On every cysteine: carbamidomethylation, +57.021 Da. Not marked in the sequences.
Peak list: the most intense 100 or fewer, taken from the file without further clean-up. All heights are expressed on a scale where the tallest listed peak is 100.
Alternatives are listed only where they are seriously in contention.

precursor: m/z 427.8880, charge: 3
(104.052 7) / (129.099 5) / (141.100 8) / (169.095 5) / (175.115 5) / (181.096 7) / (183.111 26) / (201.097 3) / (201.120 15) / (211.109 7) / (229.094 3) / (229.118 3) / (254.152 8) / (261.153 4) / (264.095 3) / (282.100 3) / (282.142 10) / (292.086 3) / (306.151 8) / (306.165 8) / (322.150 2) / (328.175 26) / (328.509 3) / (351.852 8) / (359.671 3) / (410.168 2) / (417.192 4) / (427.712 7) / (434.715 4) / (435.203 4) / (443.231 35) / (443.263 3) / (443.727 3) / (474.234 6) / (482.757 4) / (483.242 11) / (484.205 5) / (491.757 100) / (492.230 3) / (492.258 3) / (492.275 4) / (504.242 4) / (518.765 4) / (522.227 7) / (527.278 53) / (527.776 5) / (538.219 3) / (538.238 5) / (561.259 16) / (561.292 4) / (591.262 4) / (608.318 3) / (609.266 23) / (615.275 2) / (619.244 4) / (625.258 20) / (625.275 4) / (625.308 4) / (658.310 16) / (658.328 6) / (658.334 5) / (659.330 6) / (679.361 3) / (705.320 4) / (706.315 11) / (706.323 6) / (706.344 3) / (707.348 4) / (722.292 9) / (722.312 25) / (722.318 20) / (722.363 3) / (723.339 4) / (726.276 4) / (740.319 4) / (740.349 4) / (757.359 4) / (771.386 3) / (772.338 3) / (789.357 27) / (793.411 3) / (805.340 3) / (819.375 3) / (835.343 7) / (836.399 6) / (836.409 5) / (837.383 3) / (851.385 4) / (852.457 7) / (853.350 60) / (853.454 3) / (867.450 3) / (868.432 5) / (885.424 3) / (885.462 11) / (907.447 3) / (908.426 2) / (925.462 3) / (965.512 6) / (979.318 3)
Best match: EVAPPRQENNK
Conf.: 99%
Not ruled out: -
Modified residues: none
Share of listed intensity explained: 39%
Backbone bonds with an ion: 6 of 10
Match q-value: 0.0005
Order not fixed by the main ion series: E1-V2, P5-Q7, N10-K11
Annotation: 261.15 [y2], 504.24 [y4], 885.46 [y7], 443.23 [y7++], 491.76 [y8++], 328.18 [y8+++], 527.28 [y9++], 351.85 [y9+++], 229.12 [b2], 907.45 [b8], 615.28 [y5-NH3], 771.39 [y6-NH3], 867.45 [y7-H2O], 868.43 [y7-NH3], 434.72 [y7-NH3++], 482.76 [y8-H2O++], 483.24 [y8-NH3++], 518.77 [y9-NH3++], 211.11 [b2-H2O], 282.14 [b3-H2O], 201.12 [a2], 608.32 [internal PPRQE], 625.31 [internal PRQEN], 722.36 [internal PPRQEN], 328.51 [y8+++ M+1], 492.26 [y8++ M+1], 527.78 [y9++ M+1]

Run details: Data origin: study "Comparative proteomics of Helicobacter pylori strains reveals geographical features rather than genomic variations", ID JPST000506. The sample: organism: Helicobacter pylori. Enzyme used for proteolysis: trypsin.